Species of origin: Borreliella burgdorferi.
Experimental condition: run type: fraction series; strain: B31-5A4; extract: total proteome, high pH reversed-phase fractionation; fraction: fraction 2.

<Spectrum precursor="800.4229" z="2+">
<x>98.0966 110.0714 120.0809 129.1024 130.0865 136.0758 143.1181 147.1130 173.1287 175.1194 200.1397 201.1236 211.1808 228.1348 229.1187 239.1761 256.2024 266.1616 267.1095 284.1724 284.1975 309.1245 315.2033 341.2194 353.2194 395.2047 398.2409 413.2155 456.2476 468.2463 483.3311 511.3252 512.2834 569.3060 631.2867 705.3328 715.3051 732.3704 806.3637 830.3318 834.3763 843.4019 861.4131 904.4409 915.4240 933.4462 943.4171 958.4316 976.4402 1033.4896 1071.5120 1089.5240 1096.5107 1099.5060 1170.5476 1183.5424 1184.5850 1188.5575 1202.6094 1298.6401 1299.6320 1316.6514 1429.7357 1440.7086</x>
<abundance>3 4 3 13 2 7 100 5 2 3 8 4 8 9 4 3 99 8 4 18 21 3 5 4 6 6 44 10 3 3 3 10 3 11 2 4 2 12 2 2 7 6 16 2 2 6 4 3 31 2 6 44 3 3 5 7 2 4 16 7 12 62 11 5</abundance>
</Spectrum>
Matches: unidentified